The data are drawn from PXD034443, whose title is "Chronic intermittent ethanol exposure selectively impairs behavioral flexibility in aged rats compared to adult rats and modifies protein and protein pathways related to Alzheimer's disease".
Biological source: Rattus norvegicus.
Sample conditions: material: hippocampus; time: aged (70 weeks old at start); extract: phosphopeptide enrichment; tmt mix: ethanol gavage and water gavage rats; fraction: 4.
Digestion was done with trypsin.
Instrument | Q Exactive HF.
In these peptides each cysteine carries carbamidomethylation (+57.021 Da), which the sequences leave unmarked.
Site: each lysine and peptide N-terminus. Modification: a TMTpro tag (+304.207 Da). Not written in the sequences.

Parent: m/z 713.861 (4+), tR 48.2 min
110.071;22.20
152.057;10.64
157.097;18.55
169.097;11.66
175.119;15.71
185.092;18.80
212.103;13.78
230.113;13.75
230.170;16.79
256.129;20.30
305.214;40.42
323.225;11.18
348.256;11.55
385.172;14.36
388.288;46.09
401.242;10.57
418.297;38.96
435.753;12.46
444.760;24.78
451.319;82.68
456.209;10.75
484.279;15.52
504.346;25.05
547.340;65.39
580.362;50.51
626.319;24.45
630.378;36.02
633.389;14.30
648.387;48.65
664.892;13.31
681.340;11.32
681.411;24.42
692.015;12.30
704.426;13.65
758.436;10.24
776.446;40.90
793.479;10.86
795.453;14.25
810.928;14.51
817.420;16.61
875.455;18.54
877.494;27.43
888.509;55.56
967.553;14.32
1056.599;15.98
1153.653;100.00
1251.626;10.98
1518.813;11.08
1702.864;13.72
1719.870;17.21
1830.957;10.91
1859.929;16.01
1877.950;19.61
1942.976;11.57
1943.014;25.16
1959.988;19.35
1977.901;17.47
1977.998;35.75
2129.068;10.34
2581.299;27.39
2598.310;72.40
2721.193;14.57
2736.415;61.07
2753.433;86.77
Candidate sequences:
1) LPQSAS[Phospho]PVSAKGMT[Phospho]T[Phospho]PK, 30%
2) LPQSASPVS[Phospho]AKGMT[Phospho]T[Phospho]PK, 10%
Annotated peaks for the leading candidate:
m/z 305.214: cleaved tag
m/z 418.297: b(1)
m/z 451.319: y(1)
m/z 967.553: b(7)-H3PO4
m/z 1153.653: b(9)-H3PO4
m/z 1251.626: b(9)
m/z 1943.014: b(13)